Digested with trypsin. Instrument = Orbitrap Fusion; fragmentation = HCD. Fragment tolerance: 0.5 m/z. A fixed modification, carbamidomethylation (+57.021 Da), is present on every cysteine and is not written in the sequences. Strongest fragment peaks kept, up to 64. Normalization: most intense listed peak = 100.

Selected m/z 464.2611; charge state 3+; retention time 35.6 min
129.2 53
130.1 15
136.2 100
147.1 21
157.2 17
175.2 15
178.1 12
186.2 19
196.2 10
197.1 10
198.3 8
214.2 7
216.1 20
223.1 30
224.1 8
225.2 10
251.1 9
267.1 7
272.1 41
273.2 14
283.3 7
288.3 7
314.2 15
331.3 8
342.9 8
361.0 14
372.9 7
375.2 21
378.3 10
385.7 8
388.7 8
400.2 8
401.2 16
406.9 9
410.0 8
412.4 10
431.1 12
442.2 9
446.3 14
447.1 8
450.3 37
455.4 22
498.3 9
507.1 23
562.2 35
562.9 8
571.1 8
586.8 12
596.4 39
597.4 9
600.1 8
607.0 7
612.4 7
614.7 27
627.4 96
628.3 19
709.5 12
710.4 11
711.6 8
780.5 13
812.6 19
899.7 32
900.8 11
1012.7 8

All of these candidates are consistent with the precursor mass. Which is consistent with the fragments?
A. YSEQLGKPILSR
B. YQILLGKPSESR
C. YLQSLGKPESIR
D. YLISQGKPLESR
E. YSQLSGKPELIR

Choice E (YSQLSGKPELIR). Totals of matched b and y ions: 7 for A, 4 for B, 6 for C, 3 for D and 16 for E.

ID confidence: 99%
Labelled peaks: 136.2 (Imm-Y) | 157.2 (y(1)-H2O) | 175.2 (y(1)) | 223.1 (a(2)) | 251.1 (b(2)) | 288.3 (y(2)) | 314.2 (y(5)^2+) | 378.3 (y(6)^2+) | 401.2 (y(3)) | 406.9 (y(7)^2+) | 450.3 (y(8)^2+) | 507.1 (y(9)^2+) | 571.1 (y(10)^2+) | 614.7 (y(11)^2+) | 627.4 (y(5)) | 628.3 (y(5) M+1) | 812.6 (y(7)) | 899.7 (y(8)) | 900.8 (y(8) M+1) | 1012.7 (y(9))